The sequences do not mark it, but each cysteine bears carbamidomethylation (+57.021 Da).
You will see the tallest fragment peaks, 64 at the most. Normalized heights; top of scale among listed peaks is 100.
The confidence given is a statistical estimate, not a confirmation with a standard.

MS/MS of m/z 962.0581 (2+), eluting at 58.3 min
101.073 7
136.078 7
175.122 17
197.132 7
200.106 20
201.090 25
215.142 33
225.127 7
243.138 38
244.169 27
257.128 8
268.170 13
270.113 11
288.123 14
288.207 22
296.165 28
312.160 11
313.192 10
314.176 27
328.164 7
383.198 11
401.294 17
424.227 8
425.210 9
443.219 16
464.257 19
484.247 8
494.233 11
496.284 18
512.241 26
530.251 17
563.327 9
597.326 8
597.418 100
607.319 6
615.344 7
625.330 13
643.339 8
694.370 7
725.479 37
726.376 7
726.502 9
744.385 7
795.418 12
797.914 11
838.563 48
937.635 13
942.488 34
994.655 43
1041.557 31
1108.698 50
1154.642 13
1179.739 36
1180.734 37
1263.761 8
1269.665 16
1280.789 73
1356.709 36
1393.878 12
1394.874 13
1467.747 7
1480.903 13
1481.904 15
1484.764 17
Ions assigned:
m/z 175.122: y1
m/z 288.207: y2
m/z 401.294: y3
m/z 597.418: y5
m/z 725.479: y6
m/z 838.563: y7
m/z 937.635: y8
m/z 994.655: y9
m/z 1108.698: y10
m/z 1179.739: y11
m/z 1280.789: y12
m/z 1393.878: y13
m/z 1480.903: y14
m/z 243.138: b2
m/z 314.176: b3
m/z 443.219: b4
m/z 530.251: b5
m/z 643.339: b6
m/z 744.385: b7
m/z 1263.761: y12-NH3
m/z 225.127: b2-H2O
m/z 296.165: b3-H2O
m/z 425.210: b4-H2O
m/z 512.241: b5-H2O
m/z 625.330: b6-H2O
m/z 726.376: b7-H2O
m/z 215.142: a2
m/z 615.344: a6
m/z 197.132: int PV
m/z 201.090: int AE
m/z 270.113: int AES-H2O
m/z 288.123: int AES
m/z 101.073: imm. Q
m/z 1180.734: y11 isotope
m/z 1394.874: y13 isotope
m/z 1481.904: y14 isotope
Putative IDs:
1) ELAESITANGVLQPVILR (probable, 90%)
Monoisotopic mass: 1922.0837 Da
Explained intensity: 69%
Bond coverage: 15 of 17
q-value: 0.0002
From protein: Chromosome partitioning protein ParB (parB, A0A1D2LMS2)
Order not shown by the fragments: E1-L2, P14-V15

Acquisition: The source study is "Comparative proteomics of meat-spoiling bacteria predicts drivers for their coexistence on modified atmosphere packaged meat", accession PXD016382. The sample: material: bacterial cells; medium: meat simulation medium; time: exponential growth phase. Digest: trypsin. Instrument: Q Exactive HF-X (fragmentation by HCD).